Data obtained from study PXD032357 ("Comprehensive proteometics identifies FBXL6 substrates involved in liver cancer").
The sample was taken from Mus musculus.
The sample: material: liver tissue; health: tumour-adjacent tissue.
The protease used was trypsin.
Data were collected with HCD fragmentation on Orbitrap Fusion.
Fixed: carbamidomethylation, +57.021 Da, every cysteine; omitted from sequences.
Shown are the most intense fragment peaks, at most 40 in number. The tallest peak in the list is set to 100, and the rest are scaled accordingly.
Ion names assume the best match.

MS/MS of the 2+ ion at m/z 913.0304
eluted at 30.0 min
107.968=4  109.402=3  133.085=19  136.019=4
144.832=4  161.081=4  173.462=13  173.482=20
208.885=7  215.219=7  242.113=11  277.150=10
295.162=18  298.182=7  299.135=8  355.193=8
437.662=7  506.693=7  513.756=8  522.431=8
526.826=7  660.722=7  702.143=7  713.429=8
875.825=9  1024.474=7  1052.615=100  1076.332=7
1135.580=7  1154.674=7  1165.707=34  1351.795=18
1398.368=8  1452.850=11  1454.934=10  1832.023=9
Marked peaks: y7+ = 713.43 | y9+ +PK(gg) = 1052.62 | y10+ +L = 1165.71 | y12+ +SV = 1351.80 | y13+ +T = 1452.85 | b3-H2O+ = 242.11 | b4-H2O+ = 355.19
Peptide: GTTITSVLPK(gg)PALVASR
Confidence in the match: fairly high
Not ruled out: none close
Mods: a diglycine remnant of ubiquitin on K10
Calculated monoisotopic mass: 1824.0469 Da
Mass error: -0.4 ppm
Explained intensity: 44%
Cleavages seen: 5 of 16
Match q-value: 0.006
Protein: Carbamoyl-phosphate synthase [ammonia], mitochondrial (Cps1, Q8C196)
Residues: 403-419
Precursor neutral mass: 1824.046 Da
Residues whose order the peaks leave open: G1-I4, S6-V7, P9-K10, P11-R17